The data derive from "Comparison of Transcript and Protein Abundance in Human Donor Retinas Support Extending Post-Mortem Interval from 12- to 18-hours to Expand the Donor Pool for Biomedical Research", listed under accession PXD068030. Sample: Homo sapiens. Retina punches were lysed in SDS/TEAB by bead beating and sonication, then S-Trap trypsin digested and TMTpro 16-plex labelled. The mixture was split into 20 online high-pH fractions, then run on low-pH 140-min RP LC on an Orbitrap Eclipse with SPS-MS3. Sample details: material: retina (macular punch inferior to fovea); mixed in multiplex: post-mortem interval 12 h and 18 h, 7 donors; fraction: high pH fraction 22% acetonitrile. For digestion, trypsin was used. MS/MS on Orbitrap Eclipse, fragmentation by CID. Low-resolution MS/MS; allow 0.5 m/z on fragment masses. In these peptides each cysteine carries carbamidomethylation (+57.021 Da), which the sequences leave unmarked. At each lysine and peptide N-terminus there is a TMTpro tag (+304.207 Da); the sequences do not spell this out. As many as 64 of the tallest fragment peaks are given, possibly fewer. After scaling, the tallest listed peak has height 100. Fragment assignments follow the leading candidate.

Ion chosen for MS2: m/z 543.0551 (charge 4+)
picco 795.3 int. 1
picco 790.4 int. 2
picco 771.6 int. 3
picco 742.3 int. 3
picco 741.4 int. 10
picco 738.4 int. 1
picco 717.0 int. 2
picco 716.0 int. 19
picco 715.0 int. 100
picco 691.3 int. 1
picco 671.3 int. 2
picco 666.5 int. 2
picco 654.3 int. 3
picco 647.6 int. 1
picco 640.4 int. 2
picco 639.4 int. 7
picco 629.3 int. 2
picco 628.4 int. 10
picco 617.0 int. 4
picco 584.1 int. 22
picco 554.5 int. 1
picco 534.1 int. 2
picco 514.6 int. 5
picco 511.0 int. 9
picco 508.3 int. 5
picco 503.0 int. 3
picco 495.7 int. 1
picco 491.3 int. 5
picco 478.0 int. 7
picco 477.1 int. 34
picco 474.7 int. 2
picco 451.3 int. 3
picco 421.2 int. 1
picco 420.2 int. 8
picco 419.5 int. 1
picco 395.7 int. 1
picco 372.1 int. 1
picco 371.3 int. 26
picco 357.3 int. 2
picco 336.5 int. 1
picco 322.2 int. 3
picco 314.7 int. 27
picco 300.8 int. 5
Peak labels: 451.3 = y1+ +K, 508.3 = y2+ +G, 639.4 = y3+ +M, 503.0 = y6++ +EHV, 617.0 = y8++ +VE, 715.0 = y10++ +PV, 477.1 = y10+++, 771.6 = y11++ +I, 584.1 = y13+++ +AH, 420.2 = b1+ +D, 628.4 = b3+ +AH, 314.7 = b3++, 741.4 = b4+ +I, 371.3 = b4++, 511.0 = b11+++, 421.2 = b1+ M+1, 629.3 = b3+ M+1, 640.4 = y3+ M+1, 742.3 = b4+ M+1
Candidates:
1. DAHIPVVEEHVMGK	0.99
Modified residues: only the fixed ones
Formula: C84[13C]14H159N21[15N]4O27S
Monoisotopic mass: 2168.1909 Da
Precursor mass error: +0.2 ppm
Bonds covered: 8 of 13
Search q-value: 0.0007
Source protein: Microtubule-associated protein 2 (MAP2, P11137)
Residues: 393-406
Taxon: Homo sapiens
Observed mass: 2168.191 Da
Order taken from the database: A2-H3, P5-V6, V7-E8, E9-V11